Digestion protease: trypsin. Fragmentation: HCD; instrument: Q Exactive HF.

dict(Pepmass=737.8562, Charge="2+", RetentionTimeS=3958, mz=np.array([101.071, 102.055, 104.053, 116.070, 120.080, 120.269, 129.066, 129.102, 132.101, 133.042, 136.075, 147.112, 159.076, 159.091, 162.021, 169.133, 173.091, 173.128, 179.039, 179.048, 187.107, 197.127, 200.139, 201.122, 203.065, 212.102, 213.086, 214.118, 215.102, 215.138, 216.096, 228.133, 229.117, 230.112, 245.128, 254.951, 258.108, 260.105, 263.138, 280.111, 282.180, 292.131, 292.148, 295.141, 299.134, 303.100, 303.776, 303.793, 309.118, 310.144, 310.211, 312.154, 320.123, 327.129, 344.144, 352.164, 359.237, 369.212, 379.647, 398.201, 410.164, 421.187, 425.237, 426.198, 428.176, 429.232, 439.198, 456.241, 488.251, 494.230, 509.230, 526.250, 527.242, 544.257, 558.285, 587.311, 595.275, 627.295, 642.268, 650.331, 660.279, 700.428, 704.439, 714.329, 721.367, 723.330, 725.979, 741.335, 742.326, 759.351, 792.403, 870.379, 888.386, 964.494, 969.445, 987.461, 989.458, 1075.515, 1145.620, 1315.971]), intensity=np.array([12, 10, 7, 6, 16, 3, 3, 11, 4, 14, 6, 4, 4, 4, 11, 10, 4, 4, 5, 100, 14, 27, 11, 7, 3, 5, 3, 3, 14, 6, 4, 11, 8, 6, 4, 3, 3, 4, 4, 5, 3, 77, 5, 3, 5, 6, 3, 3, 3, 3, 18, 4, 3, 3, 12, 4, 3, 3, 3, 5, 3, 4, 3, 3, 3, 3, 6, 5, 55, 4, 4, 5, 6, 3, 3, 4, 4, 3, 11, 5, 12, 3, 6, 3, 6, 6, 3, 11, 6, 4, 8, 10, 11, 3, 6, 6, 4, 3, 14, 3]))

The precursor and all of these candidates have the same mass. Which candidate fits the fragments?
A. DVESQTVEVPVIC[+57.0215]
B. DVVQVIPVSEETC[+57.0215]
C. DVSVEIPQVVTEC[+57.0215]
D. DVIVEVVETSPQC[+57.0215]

Option: A; peptide: DVESQTVEVPVIC[+57.0215]. How many b and y ions match? 9 for A, 2 for B, 2 for C and 2 for D.

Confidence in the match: near certain, 99%
Matched peaks:
m/z 179.048: y1
m/z 292.131: y2
m/z 488.251: y4
m/z 197.127: VP internal
m/z 310.211: PVI internal
m/z 133.042: imm. C(cam)
m/z 187.107: a2
m/z 215.102: b2
m/z 101.071: imm. Q
m/z 344.144: b3
m/z 660.279: b6
m/z 642.268: b6-H2O
m/z 888.386: b8
m/z 741.335: b7-H2O
m/z 870.379: b8-H2O
m/z 102.055: imm. E
m/z 169.133: VP-CO internal
m/z 229.117: VE internal
m/z 201.122: TV internal
m/z 987.461: b9
m/z 969.445: b9-H2O
m/z 230.112: QT internal
m/z 742.326: b7-NH3
m/z 212.102: QT-H2O internal
m/z 216.096: SQ internal
m/z 759.351: b7
m/z 173.128: TV-CO internal
m/z 429.232: TVEV internal
m/z 425.237: VEVP internal